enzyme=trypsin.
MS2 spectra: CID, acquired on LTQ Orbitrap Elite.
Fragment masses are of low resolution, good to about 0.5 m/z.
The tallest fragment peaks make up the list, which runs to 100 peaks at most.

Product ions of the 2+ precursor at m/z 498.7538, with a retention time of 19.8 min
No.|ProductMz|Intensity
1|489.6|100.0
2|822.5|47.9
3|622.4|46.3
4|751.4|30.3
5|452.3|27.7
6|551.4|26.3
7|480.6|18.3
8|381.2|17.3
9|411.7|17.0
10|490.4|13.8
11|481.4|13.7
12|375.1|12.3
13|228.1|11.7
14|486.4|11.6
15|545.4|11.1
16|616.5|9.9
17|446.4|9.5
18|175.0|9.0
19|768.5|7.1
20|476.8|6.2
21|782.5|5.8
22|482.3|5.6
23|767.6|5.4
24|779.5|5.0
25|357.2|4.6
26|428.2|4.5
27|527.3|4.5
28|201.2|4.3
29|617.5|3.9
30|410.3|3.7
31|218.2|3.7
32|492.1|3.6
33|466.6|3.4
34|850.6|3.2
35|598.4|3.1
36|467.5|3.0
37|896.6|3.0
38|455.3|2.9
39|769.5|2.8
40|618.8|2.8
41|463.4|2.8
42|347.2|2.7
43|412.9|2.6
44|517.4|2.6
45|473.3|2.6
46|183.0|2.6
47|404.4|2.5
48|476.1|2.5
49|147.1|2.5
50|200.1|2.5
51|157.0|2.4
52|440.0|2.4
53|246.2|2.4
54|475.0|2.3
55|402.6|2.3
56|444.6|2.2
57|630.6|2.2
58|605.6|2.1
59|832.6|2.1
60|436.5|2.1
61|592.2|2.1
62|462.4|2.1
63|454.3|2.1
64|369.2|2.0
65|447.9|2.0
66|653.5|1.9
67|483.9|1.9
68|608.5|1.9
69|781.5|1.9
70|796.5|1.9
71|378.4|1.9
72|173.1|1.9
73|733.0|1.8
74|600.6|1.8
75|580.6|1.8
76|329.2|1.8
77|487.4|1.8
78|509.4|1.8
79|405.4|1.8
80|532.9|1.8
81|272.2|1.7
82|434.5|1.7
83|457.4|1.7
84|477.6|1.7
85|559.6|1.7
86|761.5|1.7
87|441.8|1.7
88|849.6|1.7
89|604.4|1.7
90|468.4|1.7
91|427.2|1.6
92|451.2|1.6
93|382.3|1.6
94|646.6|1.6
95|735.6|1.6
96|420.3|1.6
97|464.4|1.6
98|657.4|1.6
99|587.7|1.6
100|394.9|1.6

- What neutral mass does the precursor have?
  First m/z − 1.00728, then × 2: 995.493 Da.

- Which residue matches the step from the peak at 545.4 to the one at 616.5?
  Observed 71.1, residue mass 71.0, matched to alanine (A).

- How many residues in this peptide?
  10 residues.

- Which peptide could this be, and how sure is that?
  #1 SSAEAVAYAK: 0.99

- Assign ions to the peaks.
  489.6 p-H2O 2+, 822.5 y8, 622.4 y6, 751.4 y7, 452.3 y4, 551.4 y5, 381.2 y3, 411.7 y8 2+, 375.1 b4, 228.1 b3-H2O, 545.4 b6, 616.5 b7, 446.4 b5 or y9-H2O 2+, 175.0 b2, 779.5 b8, 357.2 b4-H2O, 428.2 b5-H2O, 527.3 b6-H2O, 201.2 y2-NH3, 617.5 b7 isotope, 850.6 b9, 598.4 b7-H2O, 455.3 y9 2+, 347.2 a4, 246.2 b3, 382.3 y3 isotope

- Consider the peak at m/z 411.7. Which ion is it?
  At m/z 411.7: y8 2+, corresponding to the last 8 residues (AEAVAYAK), charge 2+.

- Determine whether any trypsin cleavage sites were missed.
  Missed cleavages: none.

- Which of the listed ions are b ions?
  b2, b3, b4, b6, b7, b8 and b9.